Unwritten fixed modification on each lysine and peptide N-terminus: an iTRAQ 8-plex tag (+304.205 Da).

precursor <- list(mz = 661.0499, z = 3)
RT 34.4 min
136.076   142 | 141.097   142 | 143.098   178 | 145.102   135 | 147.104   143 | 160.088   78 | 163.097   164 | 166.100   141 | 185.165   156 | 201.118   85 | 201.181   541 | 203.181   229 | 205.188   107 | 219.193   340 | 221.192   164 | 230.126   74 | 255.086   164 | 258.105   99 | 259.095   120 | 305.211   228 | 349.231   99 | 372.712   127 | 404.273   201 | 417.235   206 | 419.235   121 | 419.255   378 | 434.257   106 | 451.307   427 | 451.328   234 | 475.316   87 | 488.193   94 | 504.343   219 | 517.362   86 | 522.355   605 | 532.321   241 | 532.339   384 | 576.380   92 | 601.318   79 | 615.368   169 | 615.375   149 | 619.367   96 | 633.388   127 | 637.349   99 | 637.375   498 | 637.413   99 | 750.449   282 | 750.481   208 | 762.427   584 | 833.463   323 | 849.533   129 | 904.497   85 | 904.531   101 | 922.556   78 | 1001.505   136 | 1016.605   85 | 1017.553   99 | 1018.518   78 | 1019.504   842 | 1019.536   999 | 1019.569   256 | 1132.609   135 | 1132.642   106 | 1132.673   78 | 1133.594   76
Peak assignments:
305.21 → intact tag
419.26 → b1
504.34 → a2
522.36 → y2
532.34 → b2
615.38 → b3-H2O
619.37 → y3-H2O
633.39 → b3
637.38 → y3
750.48 → y4
762.43 → b4
833.46 → b5
849.53 → y5
904.50 → b6
1001.51 → b7-H2O
1019.54 → b7
1132.61 → b8
Interpretation: NITEAADIVIDAK (prob. 99%)
PTMs: only the fixed ones | Precursor error: -3.7 ppm | Bonds covered: 11 of 12 | Neutral mass: 1980.128 Da | Stretches of unproven order: A12-K13

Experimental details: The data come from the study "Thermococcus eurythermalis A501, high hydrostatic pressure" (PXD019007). Sample from Thermococcus eurythermalis. The sample: strain: A501; material: cells; medium: Thermococcales rich medium; genome: CP008887-CP008888. Digestion protease: trypsin. MS used: TripleTOF 5600.